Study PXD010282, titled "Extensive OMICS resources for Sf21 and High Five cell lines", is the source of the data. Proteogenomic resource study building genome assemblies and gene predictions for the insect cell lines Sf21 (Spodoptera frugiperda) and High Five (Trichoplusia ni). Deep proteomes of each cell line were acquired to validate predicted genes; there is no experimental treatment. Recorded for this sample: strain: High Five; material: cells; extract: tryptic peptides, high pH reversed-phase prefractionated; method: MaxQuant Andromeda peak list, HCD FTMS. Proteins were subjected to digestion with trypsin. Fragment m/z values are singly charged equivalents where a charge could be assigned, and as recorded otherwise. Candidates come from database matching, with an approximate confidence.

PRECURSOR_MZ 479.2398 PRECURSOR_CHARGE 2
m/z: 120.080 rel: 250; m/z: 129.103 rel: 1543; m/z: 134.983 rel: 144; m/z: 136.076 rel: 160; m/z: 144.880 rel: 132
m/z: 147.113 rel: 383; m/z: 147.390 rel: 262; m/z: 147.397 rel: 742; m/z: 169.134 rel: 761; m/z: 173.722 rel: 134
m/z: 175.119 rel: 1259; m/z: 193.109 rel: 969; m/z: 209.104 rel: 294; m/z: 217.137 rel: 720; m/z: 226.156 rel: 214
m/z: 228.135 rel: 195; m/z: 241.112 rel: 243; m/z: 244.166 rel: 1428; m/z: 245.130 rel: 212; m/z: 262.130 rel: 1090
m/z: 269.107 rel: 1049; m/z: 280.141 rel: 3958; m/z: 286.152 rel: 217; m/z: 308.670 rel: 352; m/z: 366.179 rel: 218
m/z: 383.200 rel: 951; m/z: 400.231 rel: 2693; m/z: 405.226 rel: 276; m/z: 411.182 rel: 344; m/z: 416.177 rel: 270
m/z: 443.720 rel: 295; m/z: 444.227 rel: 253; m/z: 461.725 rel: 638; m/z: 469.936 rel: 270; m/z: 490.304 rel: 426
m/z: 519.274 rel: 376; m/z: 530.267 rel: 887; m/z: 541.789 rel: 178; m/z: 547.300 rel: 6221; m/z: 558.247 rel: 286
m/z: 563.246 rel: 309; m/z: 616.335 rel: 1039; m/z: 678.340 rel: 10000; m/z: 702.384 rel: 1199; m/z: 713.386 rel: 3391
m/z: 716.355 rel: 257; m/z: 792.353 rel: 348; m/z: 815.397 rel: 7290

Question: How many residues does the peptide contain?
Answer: Its length is 8 residues.

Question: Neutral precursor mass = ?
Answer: Neutral mass = 2 × (m/z − 1.00728) = 956.465 Da.

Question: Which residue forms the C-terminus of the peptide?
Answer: R (arginine).

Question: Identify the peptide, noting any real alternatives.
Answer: AAHMFPQR - near certain, 99%

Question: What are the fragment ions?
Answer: y5 (678.340); y6 (815.397); y4 (547.300); b3 (280.141); y3 (400.231); y1 (175.119); b3-H2O (262.130); internal HM (269.107); y3-NH3 (383.200); y4-NH3 (530.267); b4 (411.182); y7++ (443.720); internal AH (209.104); b5 (558.247); internal HMF (416.177); Imm-F (120.080); internal HM-CO (241.112); y2-NH3 (286.152); internal FP (245.130)

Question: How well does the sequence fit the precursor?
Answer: The error is 0.0 ppm relative to the theoretical m/z of 479.2398.